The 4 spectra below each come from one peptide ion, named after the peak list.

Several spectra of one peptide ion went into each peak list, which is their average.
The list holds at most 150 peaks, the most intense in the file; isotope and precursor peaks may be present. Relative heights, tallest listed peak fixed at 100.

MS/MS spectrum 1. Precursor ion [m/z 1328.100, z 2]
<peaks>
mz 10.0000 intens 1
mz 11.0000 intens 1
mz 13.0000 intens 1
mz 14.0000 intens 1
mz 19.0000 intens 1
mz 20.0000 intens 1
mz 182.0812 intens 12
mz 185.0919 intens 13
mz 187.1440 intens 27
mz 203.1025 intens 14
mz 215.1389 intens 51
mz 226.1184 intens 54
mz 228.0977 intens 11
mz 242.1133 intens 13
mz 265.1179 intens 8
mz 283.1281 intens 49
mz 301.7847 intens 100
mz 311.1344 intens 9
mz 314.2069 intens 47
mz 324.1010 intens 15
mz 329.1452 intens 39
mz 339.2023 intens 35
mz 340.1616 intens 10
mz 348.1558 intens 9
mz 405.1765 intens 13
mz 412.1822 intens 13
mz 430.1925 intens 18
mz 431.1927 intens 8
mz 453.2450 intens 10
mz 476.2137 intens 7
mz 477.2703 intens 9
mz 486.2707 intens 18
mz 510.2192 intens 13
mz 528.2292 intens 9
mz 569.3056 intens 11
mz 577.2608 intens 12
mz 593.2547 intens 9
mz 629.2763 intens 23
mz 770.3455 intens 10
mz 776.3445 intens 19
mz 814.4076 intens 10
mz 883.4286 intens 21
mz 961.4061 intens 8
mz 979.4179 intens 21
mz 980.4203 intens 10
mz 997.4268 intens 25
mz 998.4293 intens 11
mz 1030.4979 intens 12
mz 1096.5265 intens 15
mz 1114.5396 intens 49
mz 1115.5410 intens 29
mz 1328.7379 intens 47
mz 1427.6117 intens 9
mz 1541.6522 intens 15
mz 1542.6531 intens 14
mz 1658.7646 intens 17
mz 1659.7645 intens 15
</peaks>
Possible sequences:
#1 TLVYC[+57.0215]SEGSPEGFNPQLFTSGTTY - fairly high
Mods: carbamidomethylation on C5
Explained peaks: 226.12 (int. PQ), 215.14 (b2), 283.13 (y2), 1114.54 (y10), 314.21 (b3), 339.20 (int. PQL), 1115.54 (y10 M+1), 187.14 (a2), 997.43 (b9), 629.28 (y6), 979.42 (b9-H2O), 776.34 (y7), 486.27 (int. PQLF), 1658.76 (y15), 1659.76 (y15 M+1), 1096.53 (y10-H2O), 1541.65 (b14), 324.10 (int. YC[+57.0215]), 1542.65 (b14 M+1), 203.10 (int. TT), 242.11 (int. GSP), 185.09 (int. SP), 510.22 (y5-H2O), 182.08 (y1), 998.43 (b9 M+1), 453.25 (int. NPQL), 340.16 (int. NPQ), 980.42 (b9-H2O M+1), 477.27 (b4), 528.23 (y5), 1427.61 (b13), 431.19 (int. PEGF), 265.12 (y2-H2O)

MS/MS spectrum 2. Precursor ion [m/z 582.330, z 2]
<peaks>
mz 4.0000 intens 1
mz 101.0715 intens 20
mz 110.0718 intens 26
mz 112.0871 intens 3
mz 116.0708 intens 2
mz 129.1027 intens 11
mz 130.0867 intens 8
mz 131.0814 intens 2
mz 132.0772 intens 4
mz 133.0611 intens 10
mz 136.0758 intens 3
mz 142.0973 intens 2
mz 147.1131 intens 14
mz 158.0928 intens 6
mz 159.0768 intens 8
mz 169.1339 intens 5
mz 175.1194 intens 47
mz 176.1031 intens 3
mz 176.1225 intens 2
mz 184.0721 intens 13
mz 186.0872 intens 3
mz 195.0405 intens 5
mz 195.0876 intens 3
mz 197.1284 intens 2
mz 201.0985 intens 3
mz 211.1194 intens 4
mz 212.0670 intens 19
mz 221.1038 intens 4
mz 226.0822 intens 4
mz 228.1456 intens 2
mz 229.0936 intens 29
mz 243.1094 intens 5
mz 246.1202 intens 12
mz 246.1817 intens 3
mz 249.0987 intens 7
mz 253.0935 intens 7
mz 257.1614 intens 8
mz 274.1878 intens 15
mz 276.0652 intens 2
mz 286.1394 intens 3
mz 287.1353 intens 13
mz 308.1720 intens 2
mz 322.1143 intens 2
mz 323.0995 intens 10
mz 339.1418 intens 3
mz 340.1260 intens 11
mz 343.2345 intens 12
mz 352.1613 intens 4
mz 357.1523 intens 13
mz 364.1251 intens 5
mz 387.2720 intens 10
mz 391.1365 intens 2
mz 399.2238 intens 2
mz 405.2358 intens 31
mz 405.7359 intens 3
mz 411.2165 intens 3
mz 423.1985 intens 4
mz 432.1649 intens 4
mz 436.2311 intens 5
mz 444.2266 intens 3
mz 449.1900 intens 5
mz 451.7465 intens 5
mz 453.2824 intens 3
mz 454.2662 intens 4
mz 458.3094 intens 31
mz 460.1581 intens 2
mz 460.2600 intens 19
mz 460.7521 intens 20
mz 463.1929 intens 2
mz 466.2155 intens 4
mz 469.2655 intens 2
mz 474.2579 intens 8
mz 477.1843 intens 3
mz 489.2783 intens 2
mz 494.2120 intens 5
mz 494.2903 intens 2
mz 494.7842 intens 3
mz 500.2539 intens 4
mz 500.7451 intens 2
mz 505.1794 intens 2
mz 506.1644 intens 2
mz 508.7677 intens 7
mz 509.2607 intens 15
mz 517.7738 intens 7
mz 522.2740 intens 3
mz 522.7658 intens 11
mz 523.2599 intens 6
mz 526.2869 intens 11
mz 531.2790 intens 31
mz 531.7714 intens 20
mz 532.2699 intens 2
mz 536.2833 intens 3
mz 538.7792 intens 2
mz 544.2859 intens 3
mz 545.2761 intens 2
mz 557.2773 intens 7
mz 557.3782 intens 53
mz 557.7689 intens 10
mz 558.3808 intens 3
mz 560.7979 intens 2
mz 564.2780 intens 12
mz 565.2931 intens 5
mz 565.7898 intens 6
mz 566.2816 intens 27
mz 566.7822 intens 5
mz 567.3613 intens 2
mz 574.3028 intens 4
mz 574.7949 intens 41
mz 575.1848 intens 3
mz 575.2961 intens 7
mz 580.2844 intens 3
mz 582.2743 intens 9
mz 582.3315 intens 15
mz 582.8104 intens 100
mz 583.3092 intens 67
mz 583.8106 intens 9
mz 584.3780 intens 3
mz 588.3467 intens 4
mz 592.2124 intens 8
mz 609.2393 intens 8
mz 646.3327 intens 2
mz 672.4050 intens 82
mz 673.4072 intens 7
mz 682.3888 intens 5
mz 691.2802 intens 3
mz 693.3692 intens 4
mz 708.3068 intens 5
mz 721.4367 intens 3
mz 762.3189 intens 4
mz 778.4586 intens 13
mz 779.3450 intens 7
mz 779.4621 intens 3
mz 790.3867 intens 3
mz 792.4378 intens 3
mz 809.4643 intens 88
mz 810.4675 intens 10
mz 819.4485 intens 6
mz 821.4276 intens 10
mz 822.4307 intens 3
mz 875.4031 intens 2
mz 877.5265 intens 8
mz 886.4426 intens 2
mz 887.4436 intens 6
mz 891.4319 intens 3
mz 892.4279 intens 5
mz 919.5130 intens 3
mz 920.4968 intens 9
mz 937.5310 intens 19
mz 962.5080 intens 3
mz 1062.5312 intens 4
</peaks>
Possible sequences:
#1 TGQVGHIQPVK - fairly high
Mods: none
Explained peaks: 110.07 (immonium H), 101.07 (immonium Q), 582.33 (parent(2+)), 147.11 (y1), 287.14 (b3), 778.46 (y7), 343.23 (y3), 129.10 (y1-H2O), 821.43 (b8), 159.08 (b2), 130.09 (y1-NH3), 877.53 (y8), 693.37 (b7), 454.27 (y4-NH3), 822.43 (b8 M+1), 580.28 (b6), 411.22 (b8(2+)), 779.46 (y7 M+1), 453.28 (y4-H2O), 584.38 (y5), 246.18 (y2), 494.78 (y9-NH3(2+)), 721.44 (y6), 131.08 (a2)

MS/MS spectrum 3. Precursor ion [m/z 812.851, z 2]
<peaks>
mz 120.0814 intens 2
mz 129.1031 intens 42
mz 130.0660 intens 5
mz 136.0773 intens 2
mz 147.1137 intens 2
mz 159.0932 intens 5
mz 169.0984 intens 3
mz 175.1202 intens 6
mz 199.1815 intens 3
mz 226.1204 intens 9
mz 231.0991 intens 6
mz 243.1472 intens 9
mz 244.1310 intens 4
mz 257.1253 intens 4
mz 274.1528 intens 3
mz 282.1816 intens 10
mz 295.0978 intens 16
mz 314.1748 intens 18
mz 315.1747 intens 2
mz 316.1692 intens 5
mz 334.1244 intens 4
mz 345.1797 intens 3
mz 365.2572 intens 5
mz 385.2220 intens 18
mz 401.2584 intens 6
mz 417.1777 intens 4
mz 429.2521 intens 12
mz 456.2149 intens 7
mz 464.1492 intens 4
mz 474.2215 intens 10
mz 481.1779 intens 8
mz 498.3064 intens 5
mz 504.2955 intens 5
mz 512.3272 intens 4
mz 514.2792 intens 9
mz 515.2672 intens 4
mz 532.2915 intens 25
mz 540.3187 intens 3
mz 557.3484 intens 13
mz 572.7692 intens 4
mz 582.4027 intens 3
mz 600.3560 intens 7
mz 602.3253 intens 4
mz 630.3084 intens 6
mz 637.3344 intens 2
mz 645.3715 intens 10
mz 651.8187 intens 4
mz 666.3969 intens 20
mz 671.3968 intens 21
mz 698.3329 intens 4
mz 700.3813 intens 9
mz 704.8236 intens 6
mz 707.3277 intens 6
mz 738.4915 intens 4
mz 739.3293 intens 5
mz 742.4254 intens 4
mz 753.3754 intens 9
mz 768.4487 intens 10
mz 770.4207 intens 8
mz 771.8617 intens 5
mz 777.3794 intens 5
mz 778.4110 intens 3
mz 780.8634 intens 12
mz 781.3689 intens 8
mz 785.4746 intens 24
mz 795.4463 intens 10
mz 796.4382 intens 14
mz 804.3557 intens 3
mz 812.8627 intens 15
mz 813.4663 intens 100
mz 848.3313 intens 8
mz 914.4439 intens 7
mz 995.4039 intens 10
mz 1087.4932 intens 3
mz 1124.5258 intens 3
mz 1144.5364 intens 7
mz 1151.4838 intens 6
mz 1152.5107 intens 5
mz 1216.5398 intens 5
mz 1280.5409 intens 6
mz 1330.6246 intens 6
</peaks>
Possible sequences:
#1 TDKEGVFHTEWM[+15.9949]E - high
Mods: oxidation on M12
Explained peaks: 295.10 (y2), 812.86 (parent(2+)), 780.86 (parent-CH4SO(2+)), 995.40 (y7), 474.22 (b4), 781.37 (parent-CH4SO(2+) M+1), 848.33 (y6), 481.18 (y3), 914.44 (b8), 1144.54 (b10), 456.21 (b4-H2O), 231.10 (y2-CH4SO), 1280.54 (y10), 704.82 (y11(2+)), 1151.48 (y9), 630.31 (b6), 1330.62 (b11), 159.09 (immonium W), 739.33 (b12(2+)), 777.38 (b7), 1216.54 (y10-CH4SO), 602.33 (a6), 417.18 (y3-CH4SO), 572.77 (b10(2+)), 345.18 (b3), 1087.49 (y9-CH4SO), 804.36 (parent-NH3(2+)), 120.08 (immonium F)

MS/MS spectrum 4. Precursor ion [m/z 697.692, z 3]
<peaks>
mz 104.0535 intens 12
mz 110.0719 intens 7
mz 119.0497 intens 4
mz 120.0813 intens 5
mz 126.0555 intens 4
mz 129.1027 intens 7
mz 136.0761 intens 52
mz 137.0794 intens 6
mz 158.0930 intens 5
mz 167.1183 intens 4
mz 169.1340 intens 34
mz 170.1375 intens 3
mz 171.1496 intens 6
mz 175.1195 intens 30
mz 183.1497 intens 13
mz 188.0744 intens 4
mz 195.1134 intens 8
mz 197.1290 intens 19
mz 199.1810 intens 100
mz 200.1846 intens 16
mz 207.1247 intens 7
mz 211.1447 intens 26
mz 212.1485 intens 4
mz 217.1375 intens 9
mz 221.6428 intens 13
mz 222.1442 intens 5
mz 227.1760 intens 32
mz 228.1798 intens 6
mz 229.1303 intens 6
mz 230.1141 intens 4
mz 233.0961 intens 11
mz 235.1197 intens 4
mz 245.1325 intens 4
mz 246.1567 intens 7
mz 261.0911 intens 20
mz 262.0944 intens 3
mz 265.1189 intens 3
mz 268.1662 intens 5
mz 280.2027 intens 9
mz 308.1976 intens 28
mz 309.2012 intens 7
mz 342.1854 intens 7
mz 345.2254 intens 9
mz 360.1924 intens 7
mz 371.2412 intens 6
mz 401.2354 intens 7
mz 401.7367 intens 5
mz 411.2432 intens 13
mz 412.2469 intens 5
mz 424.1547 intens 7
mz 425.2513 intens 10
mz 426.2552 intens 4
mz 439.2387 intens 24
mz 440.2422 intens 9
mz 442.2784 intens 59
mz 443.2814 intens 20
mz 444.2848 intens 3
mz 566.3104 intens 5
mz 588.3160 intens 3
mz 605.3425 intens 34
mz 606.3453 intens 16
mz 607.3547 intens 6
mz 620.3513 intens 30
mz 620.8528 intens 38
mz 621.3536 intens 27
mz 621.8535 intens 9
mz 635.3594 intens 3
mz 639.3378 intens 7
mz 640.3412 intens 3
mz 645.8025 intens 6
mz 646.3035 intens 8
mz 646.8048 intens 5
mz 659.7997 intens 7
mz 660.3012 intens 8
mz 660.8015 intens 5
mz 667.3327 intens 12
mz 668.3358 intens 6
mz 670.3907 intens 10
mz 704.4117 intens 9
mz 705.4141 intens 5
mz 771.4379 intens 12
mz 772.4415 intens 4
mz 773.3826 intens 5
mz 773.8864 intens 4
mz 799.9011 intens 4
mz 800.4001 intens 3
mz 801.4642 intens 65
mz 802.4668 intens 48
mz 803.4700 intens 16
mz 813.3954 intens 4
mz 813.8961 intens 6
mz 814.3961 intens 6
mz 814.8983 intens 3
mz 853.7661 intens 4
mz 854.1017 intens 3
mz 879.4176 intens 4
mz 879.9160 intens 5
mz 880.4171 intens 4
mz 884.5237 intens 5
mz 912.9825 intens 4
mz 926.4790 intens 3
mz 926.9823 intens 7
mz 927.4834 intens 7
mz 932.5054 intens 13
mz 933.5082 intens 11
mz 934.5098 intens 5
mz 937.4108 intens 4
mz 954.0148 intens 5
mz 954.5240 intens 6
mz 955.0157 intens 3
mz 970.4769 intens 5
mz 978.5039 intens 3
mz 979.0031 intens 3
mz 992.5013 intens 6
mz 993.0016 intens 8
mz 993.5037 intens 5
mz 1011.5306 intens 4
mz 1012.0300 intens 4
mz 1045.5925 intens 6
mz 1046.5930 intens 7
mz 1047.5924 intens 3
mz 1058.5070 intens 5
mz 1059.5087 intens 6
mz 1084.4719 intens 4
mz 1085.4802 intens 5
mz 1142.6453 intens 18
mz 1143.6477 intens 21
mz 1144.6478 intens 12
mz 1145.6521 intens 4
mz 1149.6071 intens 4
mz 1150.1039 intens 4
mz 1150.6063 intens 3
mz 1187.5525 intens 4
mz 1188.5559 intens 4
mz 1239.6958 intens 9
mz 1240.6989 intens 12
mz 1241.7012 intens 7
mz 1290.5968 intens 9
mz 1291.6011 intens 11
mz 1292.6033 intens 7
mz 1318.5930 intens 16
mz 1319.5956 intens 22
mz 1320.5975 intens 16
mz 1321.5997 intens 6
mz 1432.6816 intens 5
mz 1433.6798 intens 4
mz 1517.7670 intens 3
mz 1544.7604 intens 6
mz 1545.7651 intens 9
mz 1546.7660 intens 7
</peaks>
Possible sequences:
#1 TQTYN[+0.9840]ADAIEVLTGLEPVR - fairly high
Mods: deamidation on N5
Explained peaks: 136.08 (immonium Y), 175.12 (y1), 771.44 (y7), 670.39 (y6), 137.08 (immonium Y M+1), 371.24 (y3), 884.52 (y8), 158.09 (y1-NH3), 230.11 (b2), 772.44 (y7 M+1)

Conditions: Sample source (organism): Escherichia coli. MS2 fragmentation method: HCD.